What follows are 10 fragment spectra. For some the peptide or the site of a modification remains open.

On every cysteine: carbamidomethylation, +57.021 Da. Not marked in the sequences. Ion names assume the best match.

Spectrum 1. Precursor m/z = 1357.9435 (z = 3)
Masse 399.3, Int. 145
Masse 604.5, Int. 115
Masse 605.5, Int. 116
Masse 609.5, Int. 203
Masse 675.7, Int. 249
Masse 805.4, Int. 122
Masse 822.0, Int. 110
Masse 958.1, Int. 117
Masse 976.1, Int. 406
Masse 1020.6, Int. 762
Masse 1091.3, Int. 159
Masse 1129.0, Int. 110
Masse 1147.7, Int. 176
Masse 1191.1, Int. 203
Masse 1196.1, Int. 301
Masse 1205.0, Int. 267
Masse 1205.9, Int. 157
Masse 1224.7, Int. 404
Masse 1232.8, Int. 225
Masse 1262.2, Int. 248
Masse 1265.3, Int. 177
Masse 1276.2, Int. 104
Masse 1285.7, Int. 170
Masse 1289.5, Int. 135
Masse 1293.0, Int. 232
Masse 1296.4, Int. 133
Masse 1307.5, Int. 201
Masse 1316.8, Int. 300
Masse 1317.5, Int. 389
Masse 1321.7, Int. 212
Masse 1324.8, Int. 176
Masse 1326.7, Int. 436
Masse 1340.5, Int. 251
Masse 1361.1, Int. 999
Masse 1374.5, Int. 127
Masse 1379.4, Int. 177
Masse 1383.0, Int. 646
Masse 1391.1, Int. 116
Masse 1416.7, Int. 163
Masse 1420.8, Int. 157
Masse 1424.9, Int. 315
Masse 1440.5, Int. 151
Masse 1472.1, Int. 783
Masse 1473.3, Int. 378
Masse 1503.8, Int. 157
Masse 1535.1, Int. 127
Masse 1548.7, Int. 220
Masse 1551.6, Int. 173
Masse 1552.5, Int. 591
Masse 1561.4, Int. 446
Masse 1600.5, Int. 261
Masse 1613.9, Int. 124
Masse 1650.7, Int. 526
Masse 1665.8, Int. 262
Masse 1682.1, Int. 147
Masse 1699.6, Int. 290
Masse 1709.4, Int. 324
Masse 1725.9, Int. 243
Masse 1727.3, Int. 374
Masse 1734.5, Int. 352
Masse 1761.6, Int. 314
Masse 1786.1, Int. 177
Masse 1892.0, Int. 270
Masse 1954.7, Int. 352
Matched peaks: none
Call: no reliable match

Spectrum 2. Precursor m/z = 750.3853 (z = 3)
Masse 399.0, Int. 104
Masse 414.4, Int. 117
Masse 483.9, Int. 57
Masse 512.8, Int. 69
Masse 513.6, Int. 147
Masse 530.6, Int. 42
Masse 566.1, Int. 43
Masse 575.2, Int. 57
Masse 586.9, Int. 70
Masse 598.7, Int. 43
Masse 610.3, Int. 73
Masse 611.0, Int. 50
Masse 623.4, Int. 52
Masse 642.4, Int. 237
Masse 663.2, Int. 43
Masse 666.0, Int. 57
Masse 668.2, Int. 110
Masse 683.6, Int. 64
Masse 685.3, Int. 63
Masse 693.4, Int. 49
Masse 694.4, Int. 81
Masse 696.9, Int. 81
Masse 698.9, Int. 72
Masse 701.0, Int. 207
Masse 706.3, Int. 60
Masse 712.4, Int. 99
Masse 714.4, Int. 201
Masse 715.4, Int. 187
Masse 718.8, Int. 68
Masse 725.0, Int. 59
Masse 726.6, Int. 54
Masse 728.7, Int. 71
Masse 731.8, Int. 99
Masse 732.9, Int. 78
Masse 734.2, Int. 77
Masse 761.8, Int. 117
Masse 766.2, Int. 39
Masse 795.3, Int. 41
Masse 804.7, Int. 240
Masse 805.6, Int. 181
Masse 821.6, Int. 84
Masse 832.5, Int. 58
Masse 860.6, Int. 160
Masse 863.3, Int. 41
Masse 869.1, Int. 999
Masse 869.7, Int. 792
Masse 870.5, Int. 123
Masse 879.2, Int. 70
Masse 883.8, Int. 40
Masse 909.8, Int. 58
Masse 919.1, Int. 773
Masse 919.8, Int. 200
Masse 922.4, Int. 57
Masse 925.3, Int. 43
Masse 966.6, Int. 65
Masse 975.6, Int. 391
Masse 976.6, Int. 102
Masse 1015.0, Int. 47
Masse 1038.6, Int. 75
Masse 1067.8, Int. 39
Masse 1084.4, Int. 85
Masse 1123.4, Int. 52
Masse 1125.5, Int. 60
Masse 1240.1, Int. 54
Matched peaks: 668.2: y12++ | 761.8: y13++ | 804.7: y14++ | 869.1: y15++ | 919.1: y16++ | 975.6: y17++ | 712.4: y19+++ | 860.6: y15-H2O++
Call: NGQLVESWDAHQSPIQ[Deamidated]AVIR
Chance of being right: 40%
Next best: NGQLVESWDAHQ[Deamidated]SPIQAVIR [30%]; N[Deamidated]GQLVESWDAHQSPIQAVIR [25%]
These differ only in where the modification sits.

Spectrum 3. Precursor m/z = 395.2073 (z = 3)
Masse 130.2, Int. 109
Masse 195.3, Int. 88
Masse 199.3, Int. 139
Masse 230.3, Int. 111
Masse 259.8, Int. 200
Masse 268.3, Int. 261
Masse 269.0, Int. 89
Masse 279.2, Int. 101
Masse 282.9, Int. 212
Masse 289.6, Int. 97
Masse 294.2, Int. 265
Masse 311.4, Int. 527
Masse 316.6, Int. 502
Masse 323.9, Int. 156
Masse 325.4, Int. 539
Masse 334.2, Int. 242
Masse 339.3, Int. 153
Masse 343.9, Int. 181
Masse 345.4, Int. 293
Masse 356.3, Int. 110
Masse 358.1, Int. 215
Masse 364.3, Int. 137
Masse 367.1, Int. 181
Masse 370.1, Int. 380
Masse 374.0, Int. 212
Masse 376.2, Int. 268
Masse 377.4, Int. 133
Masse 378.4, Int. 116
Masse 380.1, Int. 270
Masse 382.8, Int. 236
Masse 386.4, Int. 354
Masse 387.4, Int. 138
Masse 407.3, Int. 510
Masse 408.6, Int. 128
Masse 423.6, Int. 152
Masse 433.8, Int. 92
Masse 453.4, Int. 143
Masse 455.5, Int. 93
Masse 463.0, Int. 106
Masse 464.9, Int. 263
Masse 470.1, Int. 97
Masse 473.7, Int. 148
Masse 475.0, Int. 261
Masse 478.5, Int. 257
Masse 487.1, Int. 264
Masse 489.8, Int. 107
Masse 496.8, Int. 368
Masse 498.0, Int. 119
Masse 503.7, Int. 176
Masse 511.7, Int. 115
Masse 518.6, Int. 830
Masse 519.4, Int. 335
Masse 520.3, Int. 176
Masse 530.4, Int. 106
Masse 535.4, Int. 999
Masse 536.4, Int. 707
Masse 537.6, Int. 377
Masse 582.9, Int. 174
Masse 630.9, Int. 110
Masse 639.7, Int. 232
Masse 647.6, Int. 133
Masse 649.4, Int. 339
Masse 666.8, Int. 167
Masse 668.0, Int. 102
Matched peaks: none
Call: no confident match

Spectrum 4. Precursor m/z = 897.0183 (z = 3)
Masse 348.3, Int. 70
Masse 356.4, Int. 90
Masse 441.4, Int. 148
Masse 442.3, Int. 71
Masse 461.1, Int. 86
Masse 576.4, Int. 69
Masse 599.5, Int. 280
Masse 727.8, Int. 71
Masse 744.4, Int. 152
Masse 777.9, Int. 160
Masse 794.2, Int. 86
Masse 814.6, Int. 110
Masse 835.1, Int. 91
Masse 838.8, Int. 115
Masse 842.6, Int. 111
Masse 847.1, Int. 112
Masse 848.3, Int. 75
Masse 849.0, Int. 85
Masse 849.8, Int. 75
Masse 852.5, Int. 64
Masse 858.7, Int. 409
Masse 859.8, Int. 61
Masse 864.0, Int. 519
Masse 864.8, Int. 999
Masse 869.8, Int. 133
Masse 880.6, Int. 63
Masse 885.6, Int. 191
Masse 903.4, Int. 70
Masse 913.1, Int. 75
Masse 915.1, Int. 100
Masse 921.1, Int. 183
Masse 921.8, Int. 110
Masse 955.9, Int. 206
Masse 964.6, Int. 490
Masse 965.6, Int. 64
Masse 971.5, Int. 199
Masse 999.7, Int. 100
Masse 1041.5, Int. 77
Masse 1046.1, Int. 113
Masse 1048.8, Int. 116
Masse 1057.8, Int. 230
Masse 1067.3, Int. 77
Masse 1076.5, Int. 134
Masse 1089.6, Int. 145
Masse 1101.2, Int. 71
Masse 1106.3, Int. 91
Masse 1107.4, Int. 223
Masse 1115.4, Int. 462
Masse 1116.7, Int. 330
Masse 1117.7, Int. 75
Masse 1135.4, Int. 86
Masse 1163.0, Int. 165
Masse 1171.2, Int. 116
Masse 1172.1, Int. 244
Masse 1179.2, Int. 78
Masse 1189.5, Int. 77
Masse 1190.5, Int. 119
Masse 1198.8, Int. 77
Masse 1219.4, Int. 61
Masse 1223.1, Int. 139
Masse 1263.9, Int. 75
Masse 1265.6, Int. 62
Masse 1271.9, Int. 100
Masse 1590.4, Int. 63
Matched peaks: 441.4: y3 | 599.5: y5 | 842.6: y7 | 971.5: y8 | 777.9: y13++ | 835.1: y14++ | 921.1: y16++ | 1057.8: y19++ | 1115.4: y20++ | 348.3: b3 | 576.4: b5 | 1135.4: b11 | 1046.1: b19++ | 1089.6: b20++ | 1198.8: b22++ | 814.6: y15-H3PO4++ | 1048.8: y19-H2O++ | 1106.3: y20-H2O++ | 1179.2: y22-H3PO4++ | 1219.4: y22-H2O++ | 1189.5: b22-H2O++ | 1223.1: b23-H3PO4++ | 964.6: b9 or y17++ | 864.8: parent-H3PO4+++
Call: SFLLDDASDGNES[Phospho]GTEEDQSAFM[Oxidation]K
Chance of being right: 60%
Next best: SFLLDDASDGNESGT[Phospho]EEDQSAFM[Oxidation]K [35%]
These differ only in where the modification sits.

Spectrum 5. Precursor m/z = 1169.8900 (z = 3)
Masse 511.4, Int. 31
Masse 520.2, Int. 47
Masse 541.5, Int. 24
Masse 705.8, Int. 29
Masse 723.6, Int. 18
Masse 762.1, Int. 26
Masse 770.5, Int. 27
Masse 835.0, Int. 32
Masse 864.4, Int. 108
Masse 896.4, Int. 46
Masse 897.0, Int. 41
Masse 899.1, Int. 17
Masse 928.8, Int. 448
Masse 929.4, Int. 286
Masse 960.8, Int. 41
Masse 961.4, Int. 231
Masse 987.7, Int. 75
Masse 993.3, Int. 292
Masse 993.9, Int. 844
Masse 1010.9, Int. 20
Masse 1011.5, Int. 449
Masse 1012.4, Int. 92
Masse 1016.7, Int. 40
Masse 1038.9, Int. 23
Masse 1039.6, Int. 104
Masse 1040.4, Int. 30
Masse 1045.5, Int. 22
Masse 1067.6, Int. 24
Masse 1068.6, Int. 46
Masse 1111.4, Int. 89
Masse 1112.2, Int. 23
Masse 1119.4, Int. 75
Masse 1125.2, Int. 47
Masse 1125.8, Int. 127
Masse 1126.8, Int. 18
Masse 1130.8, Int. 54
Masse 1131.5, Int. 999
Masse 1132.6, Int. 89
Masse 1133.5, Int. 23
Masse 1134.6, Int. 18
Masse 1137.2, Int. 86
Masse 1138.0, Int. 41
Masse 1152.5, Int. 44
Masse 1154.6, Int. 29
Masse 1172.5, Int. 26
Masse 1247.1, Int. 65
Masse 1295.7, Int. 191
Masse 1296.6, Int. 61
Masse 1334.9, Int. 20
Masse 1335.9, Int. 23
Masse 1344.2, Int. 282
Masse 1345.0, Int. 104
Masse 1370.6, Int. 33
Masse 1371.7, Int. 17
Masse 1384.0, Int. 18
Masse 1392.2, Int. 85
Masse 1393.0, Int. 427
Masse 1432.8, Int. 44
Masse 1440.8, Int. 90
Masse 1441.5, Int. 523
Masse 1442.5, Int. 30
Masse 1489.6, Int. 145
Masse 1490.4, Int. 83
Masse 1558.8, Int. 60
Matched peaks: 541.5: y4 | 1039.6: y8 | 1154.6: y9 | 835.0: y13++ | 1011.5: y16++ | 1111.4: y18++ | 1247.1: y21++ | 1295.7: y22++ | 864.4: y22+++ | 1344.2: y23++ | 1393.0: y24++ | 928.8: y24+++ | 1441.5: y25++ | 961.4: y25+++ | 1489.6: y26++ | 993.9: y26+++ | 1137.2: parent-H3PO4+++
Call: STSSS[Phospho]PPPPPPSSSLPQQEQEQDQQQ[Deamidated]LPLRR
Chance of being right: 25%
Next best: STSSS[Phospho]PPPPPPSSSLPQQEQEQDQQ[Deamidated]QLPLRR [20%]; STSSS[Phospho]PPPPPPSSSLPQQEQEQDQ[Deamidated]QQLPLRR [20%]; STSSS[Phospho]PPPPPPSSSLPQQEQ[Deamidated]EQDQQQLPLRR [15%]; none of these [20%]
These differ only in where the modification sits.

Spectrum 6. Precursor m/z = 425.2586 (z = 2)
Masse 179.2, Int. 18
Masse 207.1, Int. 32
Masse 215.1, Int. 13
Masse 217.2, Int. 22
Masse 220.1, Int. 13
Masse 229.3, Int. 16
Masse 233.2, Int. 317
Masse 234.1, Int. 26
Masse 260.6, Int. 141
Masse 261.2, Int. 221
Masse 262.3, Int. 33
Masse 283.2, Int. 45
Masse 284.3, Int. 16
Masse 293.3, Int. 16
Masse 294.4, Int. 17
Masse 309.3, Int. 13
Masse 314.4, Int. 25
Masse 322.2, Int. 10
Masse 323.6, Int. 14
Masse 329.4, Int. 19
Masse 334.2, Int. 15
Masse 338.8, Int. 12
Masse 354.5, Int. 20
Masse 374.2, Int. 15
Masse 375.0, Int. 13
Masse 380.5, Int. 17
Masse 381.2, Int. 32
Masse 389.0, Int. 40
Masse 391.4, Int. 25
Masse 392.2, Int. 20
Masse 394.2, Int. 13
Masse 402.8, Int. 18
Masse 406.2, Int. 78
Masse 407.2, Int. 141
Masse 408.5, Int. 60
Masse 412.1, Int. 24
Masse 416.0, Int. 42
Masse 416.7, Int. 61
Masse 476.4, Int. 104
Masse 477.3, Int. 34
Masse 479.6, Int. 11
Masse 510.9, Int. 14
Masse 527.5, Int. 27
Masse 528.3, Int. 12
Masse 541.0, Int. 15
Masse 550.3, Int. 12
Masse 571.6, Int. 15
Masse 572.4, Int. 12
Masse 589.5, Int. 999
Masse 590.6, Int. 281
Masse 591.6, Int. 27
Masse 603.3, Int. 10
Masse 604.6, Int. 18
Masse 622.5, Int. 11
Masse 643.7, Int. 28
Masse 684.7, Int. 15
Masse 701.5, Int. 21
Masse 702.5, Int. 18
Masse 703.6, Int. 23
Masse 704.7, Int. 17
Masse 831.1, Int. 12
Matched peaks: 260.6: y2 | 476.4: y4 | 589.5: y5 | 261.2: b2 | 703.6: b6 | 233.2: a2 | 477.3: y4 M+1 | 590.6: y5 M+1
Call: FIISEIK
Chance of being right: 90%
Next best: nothing close
Monoisotopic mass: 848.5008 Da | Residues the ladder does not order: F1-I2, S4-E5

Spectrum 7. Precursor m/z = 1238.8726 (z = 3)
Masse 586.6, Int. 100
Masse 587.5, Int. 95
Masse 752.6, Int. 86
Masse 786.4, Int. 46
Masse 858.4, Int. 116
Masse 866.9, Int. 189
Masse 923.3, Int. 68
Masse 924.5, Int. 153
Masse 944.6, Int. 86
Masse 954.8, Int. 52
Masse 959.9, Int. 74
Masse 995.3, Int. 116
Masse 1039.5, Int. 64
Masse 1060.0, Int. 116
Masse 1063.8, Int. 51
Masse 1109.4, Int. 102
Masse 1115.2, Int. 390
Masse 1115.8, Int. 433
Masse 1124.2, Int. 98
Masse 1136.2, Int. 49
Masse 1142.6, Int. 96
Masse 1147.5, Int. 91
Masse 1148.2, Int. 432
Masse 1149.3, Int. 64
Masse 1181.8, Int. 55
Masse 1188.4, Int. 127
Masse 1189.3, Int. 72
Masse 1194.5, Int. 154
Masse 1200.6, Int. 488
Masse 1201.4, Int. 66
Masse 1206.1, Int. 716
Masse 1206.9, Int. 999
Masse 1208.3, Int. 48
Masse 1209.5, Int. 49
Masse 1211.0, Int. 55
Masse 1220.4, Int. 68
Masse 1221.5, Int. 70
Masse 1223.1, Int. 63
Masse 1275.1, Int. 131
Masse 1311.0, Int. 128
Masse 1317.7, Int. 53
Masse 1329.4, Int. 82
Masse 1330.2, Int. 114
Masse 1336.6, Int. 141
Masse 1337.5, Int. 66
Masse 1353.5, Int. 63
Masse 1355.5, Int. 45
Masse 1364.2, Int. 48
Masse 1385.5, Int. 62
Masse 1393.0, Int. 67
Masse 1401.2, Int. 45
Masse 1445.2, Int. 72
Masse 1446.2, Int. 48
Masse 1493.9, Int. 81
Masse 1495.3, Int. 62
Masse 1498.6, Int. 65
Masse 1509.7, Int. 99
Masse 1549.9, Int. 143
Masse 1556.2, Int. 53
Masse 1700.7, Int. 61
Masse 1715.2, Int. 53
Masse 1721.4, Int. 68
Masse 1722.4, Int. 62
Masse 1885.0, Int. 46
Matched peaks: 586.6: y5 | 1317.7: y12 | 752.6: y14++ | 866.9: y16++ | 924.5: y17++ | 1148.2: y31+++ | 1445.2: y27-H3PO4++ | 1509.7: y28-H3PO4++ | 1549.9: y28-H2O++ | 1885.0: b17-H3PO4 | 944.6: y9 or b8 | 1060.0: y20++ or y10 | 1115.8: y30+++ or y21-H2O++ | 1206.1: parent-H3PO4+++
Call: WSPLDESELS[Phospho]QDEEAADQTGQ[Deamidated]EEDASTVPLTKK
Chance of being right: 50%
Next best: WSPLDESELS[Phospho]QDEEAADQ[Deamidated]TGQEEDASTVPLTKK [25%]; WSPLDES[Phospho]ELSQDEEAADQTGQ[Deamidated]EEDASTVPLTKK [20%]; WS[Phospho]PLDESELSQDEEAADQTGQ[Deamidated]EEDASTVPLTKK [5%]
These differ only in where the modification sits.

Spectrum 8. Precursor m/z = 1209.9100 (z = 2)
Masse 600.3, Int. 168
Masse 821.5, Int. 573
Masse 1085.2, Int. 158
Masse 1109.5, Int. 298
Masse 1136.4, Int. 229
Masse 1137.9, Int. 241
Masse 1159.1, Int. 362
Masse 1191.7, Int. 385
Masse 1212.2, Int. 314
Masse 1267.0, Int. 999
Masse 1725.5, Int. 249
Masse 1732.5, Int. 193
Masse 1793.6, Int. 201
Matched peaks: none
Call: no peptide assigned

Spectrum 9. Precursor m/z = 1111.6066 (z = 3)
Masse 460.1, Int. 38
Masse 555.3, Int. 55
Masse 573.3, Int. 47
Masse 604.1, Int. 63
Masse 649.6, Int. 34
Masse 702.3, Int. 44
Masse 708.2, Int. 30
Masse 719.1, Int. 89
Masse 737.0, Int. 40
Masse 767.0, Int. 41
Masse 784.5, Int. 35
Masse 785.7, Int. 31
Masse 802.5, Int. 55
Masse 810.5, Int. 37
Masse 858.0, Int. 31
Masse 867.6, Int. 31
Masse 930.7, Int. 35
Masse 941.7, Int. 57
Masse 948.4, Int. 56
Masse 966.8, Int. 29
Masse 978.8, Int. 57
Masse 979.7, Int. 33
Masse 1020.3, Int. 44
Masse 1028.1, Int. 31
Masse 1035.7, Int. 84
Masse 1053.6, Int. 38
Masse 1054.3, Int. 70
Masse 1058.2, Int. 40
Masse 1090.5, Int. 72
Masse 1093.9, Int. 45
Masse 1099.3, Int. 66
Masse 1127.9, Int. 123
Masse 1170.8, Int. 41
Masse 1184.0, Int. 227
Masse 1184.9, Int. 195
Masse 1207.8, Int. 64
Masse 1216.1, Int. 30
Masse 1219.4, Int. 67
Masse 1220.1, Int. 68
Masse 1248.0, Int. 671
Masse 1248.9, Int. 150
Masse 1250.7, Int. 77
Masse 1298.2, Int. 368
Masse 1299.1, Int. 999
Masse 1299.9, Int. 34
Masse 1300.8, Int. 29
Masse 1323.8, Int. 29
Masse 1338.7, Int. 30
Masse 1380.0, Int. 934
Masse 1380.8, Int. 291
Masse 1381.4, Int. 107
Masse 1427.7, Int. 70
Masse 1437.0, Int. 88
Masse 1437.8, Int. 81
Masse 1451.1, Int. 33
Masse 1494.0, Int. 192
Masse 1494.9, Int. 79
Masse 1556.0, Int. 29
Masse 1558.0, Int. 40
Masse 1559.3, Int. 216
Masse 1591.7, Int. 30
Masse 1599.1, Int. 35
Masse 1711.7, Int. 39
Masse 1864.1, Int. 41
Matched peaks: none
Call: none found

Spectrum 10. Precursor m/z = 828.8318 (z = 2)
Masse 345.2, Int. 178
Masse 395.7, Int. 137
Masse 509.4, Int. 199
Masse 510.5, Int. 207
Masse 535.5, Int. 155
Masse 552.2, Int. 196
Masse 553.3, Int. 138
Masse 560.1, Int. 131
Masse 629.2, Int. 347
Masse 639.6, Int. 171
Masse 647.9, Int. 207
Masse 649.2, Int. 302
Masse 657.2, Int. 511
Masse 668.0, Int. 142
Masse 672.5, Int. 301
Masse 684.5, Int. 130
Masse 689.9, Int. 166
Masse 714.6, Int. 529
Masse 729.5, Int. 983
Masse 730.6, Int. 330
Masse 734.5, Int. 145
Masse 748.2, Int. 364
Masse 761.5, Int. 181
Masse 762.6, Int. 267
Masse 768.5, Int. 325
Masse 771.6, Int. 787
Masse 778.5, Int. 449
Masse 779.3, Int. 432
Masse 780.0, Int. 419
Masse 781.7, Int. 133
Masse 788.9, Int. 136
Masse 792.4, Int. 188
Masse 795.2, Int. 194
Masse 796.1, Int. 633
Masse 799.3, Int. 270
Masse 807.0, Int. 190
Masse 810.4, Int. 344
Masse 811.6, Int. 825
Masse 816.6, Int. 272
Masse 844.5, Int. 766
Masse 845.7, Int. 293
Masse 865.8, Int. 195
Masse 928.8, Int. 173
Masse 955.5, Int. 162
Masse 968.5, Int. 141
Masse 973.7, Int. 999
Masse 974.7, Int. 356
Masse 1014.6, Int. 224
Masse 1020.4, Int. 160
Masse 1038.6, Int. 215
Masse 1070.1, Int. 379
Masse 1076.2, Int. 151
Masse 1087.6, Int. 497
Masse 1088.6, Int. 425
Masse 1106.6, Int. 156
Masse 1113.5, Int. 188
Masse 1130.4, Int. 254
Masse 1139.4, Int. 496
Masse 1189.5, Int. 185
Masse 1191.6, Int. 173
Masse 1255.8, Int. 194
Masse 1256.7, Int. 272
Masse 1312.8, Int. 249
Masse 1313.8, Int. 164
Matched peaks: 509.4: y5 | 672.5: y6 | 729.5: y7 | 844.5: y8 | 973.7: y9 | 1256.7: y12 | 629.2: y12++ | 1313.8: y13 | 684.5: b7 | 955.5: y9-H2O | 968.5: b10-NH3 | 730.6: y7 M+1 | 974.7: y9 M+1
Call: NNDGPAN[Deamidated]EN[Deamidated]GYGGGYR
Chance of being right: 50%
Next best: N[Deamidated]NDGPANEN[Deamidated]GYGGGYR [25%]; NN[Deamidated]DGPANEN[Deamidated]GYGGGYR [25%]
These differ only in where the modification sits.

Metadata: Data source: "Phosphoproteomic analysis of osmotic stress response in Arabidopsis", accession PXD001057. The sample was obtained from Arabidopsis thaliana. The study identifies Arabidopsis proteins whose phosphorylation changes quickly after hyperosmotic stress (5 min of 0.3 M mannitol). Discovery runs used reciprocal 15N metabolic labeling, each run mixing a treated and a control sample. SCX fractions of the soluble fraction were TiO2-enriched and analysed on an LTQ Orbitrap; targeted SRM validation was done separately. Instrument for these spectra: LTQ Orbitrap. MS2 resolution: low (0.5 m/z tolerance).